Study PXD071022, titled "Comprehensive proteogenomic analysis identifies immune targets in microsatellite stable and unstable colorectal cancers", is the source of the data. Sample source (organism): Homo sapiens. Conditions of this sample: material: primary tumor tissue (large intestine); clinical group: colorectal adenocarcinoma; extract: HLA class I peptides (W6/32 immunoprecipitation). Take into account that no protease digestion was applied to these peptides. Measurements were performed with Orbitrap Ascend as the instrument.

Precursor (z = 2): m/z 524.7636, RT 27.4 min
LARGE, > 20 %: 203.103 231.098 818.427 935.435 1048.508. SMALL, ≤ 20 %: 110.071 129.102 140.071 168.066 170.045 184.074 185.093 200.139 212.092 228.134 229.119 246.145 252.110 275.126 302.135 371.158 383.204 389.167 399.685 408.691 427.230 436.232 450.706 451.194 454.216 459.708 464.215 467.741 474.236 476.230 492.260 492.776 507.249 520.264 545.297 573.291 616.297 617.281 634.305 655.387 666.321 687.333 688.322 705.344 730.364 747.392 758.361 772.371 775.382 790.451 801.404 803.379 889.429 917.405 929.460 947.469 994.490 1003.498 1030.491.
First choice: TEALNHHNL (0.99)
Precursor error: +2.8 ppm
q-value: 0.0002
Measured neutral mass: 1047.513 Da
Fragment matches:
818.427,y7
203.103,a2
231.098,b2
747.392,y6
302.135,b3
634.305,y5
801.404,y7-17
383.204,y3
929.460,y8-18
803.379,b7
520.264,y4
617.281,y5-17
474.236,y8^2
252.110,internal-NH
246.145,y2
436.232,internal-ALNH
947.469,y8
730.364,y6-17
275.126,internal-HH
775.382,a7
389.167,internal-NHH
110.071,Imm-H
228.134,y2-18
450.706,b8-17^2
666.321,b6
229.119,y2-17